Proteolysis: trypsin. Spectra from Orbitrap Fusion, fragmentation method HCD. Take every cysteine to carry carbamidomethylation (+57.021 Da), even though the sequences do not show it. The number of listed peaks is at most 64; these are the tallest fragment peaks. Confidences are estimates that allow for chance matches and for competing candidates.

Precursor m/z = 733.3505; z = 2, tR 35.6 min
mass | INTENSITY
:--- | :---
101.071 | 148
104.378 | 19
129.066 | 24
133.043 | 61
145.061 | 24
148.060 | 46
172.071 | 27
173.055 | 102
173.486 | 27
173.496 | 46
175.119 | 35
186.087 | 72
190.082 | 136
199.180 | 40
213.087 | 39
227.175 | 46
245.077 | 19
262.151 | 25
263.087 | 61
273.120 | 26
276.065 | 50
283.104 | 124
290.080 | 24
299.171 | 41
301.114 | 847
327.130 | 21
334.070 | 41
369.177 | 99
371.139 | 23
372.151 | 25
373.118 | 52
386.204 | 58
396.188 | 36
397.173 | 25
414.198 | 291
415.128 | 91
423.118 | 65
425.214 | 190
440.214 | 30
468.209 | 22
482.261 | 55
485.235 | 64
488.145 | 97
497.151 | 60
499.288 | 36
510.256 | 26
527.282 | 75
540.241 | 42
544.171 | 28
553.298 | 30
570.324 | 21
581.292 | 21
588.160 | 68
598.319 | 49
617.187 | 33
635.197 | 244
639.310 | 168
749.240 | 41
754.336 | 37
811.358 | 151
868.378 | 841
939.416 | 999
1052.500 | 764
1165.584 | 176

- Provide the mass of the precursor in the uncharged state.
  Mass (neutral) 1464.686 Da, computed as (m/z − 1.00728) × 2.

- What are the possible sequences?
  1. DGQILAGGDVDYSR (confidence 99%)

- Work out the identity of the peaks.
  immonium Q (101.071), int AG (129.066), a2 (145.061), b2 (173.055), y1 (175.119), int GQ (186.087), int IL-CO (199.180), int IL (227.175), y2 (262.151), a3 (273.120), b3-H2O (283.104), int GQI (299.171), b3 (301.114), a4 (386.204), b4-H2O (396.188), b4-NH3 (397.173), b4 (414.198), y3 (425.214), a5 (499.288), b5-NH3 (510.256), b5 (527.282), y4 (540.241), a6 (570.324), b6-NH3 (581.292), b6 (598.319), y5 (639.310), y6 (754.336), y7 (811.358), y8 (868.378), y9 (939.416), y10 (1052.500), y11 (1165.584)

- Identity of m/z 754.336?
  The identity of the m/z 754.336 peak is y6: the last 6 residues (DVDYSR), charge 1+.

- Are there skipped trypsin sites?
  The peptide contains none.